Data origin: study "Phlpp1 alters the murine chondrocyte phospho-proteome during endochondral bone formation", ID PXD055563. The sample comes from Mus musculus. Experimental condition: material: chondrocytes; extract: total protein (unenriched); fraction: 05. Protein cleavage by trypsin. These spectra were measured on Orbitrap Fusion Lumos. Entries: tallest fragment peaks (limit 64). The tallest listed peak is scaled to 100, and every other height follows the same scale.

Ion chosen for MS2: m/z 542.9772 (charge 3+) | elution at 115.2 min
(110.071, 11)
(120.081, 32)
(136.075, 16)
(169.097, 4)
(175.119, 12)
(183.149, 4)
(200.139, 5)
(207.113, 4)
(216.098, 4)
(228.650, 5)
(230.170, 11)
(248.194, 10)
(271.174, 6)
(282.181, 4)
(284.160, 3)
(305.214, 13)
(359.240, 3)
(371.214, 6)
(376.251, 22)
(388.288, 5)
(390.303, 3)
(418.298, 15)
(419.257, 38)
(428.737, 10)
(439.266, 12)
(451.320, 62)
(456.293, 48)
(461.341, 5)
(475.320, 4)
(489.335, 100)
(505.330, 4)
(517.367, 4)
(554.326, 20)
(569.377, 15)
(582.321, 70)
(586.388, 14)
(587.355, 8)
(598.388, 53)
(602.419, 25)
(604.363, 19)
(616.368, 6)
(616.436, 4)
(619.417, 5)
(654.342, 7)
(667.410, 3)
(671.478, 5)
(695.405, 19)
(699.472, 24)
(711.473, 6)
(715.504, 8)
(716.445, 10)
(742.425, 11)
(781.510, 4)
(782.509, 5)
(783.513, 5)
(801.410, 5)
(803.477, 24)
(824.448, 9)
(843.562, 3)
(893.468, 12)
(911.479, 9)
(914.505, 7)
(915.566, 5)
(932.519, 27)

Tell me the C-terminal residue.
Arginine (R)

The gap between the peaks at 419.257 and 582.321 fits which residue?
Observed difference: 163.064. Matching residue: tyrosine (Y). Residue mass: 163.063.

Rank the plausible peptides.
1. [TMTpro]-NYIESFLPALR | 99%

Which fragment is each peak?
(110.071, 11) [?]
(120.081, 32) [imm F]
(136.075, 16) [imm Y]
(169.097, 4) [int(PA)]
(175.119, 12) [y1]
(183.149, 4) [?]
(200.139, 5) [?]
(207.113, 4) [?]
(216.098, 4) [?]
(228.650, 5) [y4++]
(230.170, 11) [?]
(248.194, 10) [?]
(271.174, 6) [y2-NH3]
(282.181, 4) [int(LPA)]
(284.160, 3) [?]
(305.214, 13) [cleaved tag]
(359.240, 3) [y3]
(371.214, 6) [?]
(376.251, 22) [?]
(388.288, 5) [?]
(390.303, 3) [?]
(418.298, 15) [?]
(419.257, 38) [b1]
(428.737, 10) [?]
(439.266, 12) [y4-NH3]
(451.320, 62) [?]
(456.293, 48) [y4]
(461.341, 5) [?]
(475.320, 4) [?]
(489.335, 100) [?]
(505.330, 4) [?]
(517.367, 4) [?]
(554.326, 20) [a2]
(569.377, 15) [y5]
(582.321, 70) [b2]
(586.388, 14) [?]
(587.355, 8) [?]
(598.388, 53) [?]
(602.419, 25) [?]
(604.363, 19) [?]
(616.368, 6) [?]
(616.436, 4) [?]
(619.417, 5) [?]
(654.342, 7) [?]
(667.410, 3) [a3]
(671.478, 5) [?]
(695.405, 19) [b3]
(699.472, 24) [?]
(711.473, 6) [?]
(715.504, 8) [?]
(716.445, 10) [y6]
(742.425, 11) [?]
(781.510, 4) [?]
(782.509, 5) [?]
(783.513, 5) [?]
(801.410, 5) [?]
(803.477, 24) [y7]
(824.448, 9) [b4]
(843.562, 3) [?]
(893.468, 12) [b5-H2O]
(911.479, 9) [b5]
(914.505, 7) [y8-H2O]
(915.566, 5) [?]
(932.519, 27) [y8]